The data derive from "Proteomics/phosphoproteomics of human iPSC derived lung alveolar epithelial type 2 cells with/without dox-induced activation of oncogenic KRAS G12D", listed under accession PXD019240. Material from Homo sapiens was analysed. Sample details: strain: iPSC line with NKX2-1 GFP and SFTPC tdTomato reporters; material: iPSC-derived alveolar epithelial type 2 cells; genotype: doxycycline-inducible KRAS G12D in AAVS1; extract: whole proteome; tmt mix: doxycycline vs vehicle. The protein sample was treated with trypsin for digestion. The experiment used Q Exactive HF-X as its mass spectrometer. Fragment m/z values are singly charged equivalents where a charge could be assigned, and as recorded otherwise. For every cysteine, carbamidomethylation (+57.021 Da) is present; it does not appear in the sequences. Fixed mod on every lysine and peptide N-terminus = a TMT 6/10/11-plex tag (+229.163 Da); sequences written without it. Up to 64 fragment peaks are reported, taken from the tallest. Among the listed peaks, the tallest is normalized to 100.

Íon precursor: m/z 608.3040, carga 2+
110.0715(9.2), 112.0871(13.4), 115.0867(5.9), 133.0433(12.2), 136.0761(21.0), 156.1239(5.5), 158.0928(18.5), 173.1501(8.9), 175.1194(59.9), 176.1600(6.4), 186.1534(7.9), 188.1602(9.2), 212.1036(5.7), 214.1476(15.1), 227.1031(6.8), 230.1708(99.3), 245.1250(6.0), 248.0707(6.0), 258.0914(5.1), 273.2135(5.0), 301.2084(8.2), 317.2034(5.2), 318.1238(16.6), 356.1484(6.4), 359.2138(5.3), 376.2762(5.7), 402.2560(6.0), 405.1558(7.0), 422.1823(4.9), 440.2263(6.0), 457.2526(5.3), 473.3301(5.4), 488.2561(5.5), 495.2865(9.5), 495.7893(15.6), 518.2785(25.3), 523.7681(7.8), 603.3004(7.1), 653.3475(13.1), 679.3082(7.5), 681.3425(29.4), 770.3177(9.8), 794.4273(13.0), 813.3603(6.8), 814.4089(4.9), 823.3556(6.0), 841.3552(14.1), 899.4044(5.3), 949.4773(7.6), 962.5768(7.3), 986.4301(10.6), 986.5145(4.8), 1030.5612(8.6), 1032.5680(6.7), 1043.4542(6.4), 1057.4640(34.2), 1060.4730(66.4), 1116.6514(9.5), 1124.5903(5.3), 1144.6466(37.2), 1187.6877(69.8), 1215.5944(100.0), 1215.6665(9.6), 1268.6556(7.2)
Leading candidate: SSNYLSCR
Match confidence: firm
Other contenders: n/a
Modified residues: only the fixed ones
Bond coverage: 5 of 7
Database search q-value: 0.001
Protein match: Probable helicase senataxin (SETX, Q7Z333)
Residues: 1256-1263
Precursor neutral mass: 1214.593 Da
Stretches of unproven order: S2-N3, S6-C7
Fragment assignments:
110.0715(9.2) = ?, 112.0871(13.4) = R-NH3 immonium, 115.0867(5.9) = ?, 133.0433(12.2) = C(cam) immonium, 136.0761(21.0) = Y immonium, 156.1239(5.5) = ?, 158.0928(18.5) = y1-NH3, 173.1501(8.9) = ?, 175.1194(59.9) = y1, 176.1600(6.4) = ?, 186.1534(7.9) = ?, 188.1602(9.2) = ?, 212.1036(5.7) = ?, 214.1476(15.1) = ?, 227.1031(6.8) = ?, 230.1708(99.3) = cleaved tag, 245.1250(6.0) = ?, 248.0707(6.0) = ?, 258.0914(5.1) = ?, 273.2135(5.0) = ?, 301.2084(8.2) = ?, 317.2034(5.2) = b1, 318.1238(16.6) = y2-NH3, 356.1484(6.4) = ?, 359.2138(5.3) = ?, 376.2762(5.7) = ?, 402.2560(6.0) = ?, 405.1558(7.0) = y3-NH3, 422.1823(4.9) = y3, 440.2263(6.0) = ?, 457.2526(5.3) = ?, 473.3301(5.4) = ?, 488.2561(5.5) = ?, 495.2865(9.5) = ?, 495.7893(15.6) = ?, 518.2785(25.3) = b3, 523.7681(7.8) = ?, 603.3004(7.1) = ?, 653.3475(13.1) = a4, 679.3082(7.5) = ?, 681.3425(29.4) = b4, 770.3177(9.8) = ?, 794.4273(13.0) = b5, 813.3603(6.8) = ?, 814.4089(4.9) = ?, 823.3556(6.0) = ?, 841.3552(14.1) = ?, 899.4044(5.3) = y7, 949.4773(7.6) = ?, 962.5768(7.3) = ?, 986.4301(10.6) = ?, 986.5145(4.8) = ?, 1030.5612(8.6) = ?, 1032.5680(6.7) = ?, 1043.4542(6.4) = ?, 1057.4640(34.2) = ?, 1060.4730(66.4) = ?, 1116.6514(9.5) = ?, 1124.5903(5.3) = ?, 1144.6466(37.2) = ?, 1187.6877(69.8) = ?, 1215.5944(100.0) = p, 1215.6665(9.6) = ?, 1268.6556(7.2) = ?